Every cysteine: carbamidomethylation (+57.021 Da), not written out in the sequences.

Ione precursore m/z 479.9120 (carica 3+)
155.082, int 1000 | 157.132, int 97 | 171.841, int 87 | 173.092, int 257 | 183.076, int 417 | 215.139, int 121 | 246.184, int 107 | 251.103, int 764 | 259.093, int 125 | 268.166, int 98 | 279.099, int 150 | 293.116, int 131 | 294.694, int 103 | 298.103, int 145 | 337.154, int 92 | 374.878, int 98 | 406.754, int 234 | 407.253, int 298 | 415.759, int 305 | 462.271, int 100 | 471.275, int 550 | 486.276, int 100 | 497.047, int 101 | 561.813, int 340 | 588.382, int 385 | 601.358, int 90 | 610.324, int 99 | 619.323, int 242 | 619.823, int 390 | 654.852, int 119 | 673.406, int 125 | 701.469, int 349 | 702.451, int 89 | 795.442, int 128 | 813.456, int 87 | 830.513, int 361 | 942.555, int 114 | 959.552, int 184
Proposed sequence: EADYEEISRVVK
Probability: 99%
Alternatives: none
Elemental formula: C62H100N16O23; Monoisotopic mass: 1436.7147 Da; Precursor error: -0.4 ppm; Intensity explained: 67%; Cleavages seen: 8 of 11; From protein: Glyceraldehyde-3-phosphate dehydrogenase (RvY_09238-1, A0A1D1VB48); Observed mass: 1436.714 Da; Order not shown by the fragments: S8-V10, V11-K12
Ions assigned:
246.184,y2
588.382,y5
294.694,y5++
701.469,y6
830.513,y7
415.759,y7++
959.552,y8
561.813,y9++
374.878,y9+++
619.323,y10++
654.852,y11++
406.754,y7-H2O++
407.253,y7-NH3++
471.275,y8-H2O++
610.324,y10-H2O++
183.076,b2-H2O
298.103,b3-H2O
173.092,a2
251.103,internal DY-CO
259.093,internal EE
279.099,internal DY
293.116,internal YE

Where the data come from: Species listed for the study: Ramazzottius varieornatus and Hypsibius exemplaris. The enzyme used for digestion was trypsin. Spectra were acquired by HCD fragmentation; the instrument was Orbitrap Exploris 480.